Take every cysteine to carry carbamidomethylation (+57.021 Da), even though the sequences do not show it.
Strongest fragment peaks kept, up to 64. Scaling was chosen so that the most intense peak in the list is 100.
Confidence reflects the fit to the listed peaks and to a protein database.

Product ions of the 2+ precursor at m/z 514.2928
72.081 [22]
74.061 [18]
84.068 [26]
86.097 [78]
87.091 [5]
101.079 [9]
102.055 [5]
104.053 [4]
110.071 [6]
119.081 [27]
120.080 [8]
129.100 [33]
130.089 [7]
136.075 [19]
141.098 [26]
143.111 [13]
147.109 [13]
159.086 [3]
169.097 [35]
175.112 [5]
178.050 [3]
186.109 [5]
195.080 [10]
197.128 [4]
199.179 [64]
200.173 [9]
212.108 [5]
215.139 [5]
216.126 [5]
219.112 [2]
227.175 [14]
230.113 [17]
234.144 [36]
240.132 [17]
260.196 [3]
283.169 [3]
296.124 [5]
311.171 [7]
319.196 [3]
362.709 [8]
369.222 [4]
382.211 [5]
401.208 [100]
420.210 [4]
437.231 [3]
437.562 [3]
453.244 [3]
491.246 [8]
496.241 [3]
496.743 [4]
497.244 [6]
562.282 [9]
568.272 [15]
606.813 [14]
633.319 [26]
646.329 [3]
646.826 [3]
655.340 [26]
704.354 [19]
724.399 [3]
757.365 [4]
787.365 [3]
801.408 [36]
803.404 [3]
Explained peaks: y9 2+ = 401.208, immonium L/I = 86.097, a2 = 199.179, y9 = 801.408, y2 = 234.144, PA internal = 169.097, y7 = 633.319, y8 = 704.354, PAA internal = 240.132, b2 = 227.175, y6 = 562.282, y5 = 491.246, PAAA internal = 311.171, y4 = 420.210, PAAAAA internal = 453.244
Candidates:
1. LIPAAAAADSK: 0.99
Modified residues: none | Formula: C45H78N12O15 | Bond coverage: 7 of 10 | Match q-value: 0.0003 | Stretches of unproven order: A8-D9, S10-K11

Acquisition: Sample species: Musa AAB Group. Sample conditions: material: fruit pulp; extract: phenol extraction, ammonium acetate precipitation, tryptic digest. Proteolysis: trypsin. Acquisition instrument: Q Exactive.